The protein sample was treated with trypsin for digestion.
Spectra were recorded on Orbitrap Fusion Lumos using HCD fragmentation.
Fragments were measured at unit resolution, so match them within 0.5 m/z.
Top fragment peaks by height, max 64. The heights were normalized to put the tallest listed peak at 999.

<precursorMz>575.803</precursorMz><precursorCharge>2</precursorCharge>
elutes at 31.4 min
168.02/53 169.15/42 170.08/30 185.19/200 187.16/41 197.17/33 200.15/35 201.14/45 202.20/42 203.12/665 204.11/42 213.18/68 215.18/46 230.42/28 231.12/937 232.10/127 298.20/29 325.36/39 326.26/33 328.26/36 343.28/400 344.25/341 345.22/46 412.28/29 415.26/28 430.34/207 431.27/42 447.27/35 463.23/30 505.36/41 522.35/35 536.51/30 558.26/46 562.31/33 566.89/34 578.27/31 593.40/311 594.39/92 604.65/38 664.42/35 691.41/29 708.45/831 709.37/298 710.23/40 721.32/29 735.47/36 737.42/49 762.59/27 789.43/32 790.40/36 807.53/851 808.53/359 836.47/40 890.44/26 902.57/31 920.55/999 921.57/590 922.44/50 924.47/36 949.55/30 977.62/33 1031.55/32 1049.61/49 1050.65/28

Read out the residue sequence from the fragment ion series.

Precursor m/z 575.803 at 2+ works out to 1149.591 Da neutral mass.

y ladder, starting at 19.018 for water plus a proton, read from the C-terminus:
y(n) 343.28: +324.26 = an unassigned stretch
y(n) 430.34: +87.06 = S
y(n) 593.40: +163.06 = Y
y(n) 708.45: +115.05 = D
y(n) 807.53: +99.08 = V
y(n) 920.55: +113.02 = L/I
y(n) 1049.61: +129.06 = E
The gap from the last y ion to the whole peptide (MH+) is 100.99, which corresponds to T

Reading from the N-terminal end, the b series starts at a proton (1.007):
b2 231.12: +230.11 = possibly D + D, or E + T, or M + V (order not shown)
b(n) 558.26: +327.14 = an unassigned stretch
b(n) 721.32: +163.06 = Y

So far the sequence reads TELVDYS[324.26], with masses in place of the unread parts. I and L are not distinguished.

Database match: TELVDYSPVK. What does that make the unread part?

324.26 = PVK (calculated 324.216)
Total: 1149.592 Da calculated, 1149.591 Da from the precursor.

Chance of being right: 0.99
Fragment ions:
- y3 +PVK, 343.28
- y4 +S, 430.34
- y5 +Y, 593.40
- y6 +D, 708.45
- y7 +V, 807.53
- y8 +L, 920.55
- y9 +E, 1049.61
- b2 +TE, 231.12
- b5 +LVD, 558.26
- b6 +Y, 721.32
- y3-H2O, 325.36
- y4-H2O, 412.28
- y6-NH3, 691.41
- y7-H2O, 789.43
- y8-H2O, 902.57
- y9-H2O, 1031.55
- b2-H2O, 213.18
- a2, 203.12
- a4, 415.26
- p-H2O++, 566.89
- y4 isotope, 431.27
- y5 isotope, 594.39
- y6 isotope, 709.37
- y8 isotope, 921.57
- y9 isotope, 1050.65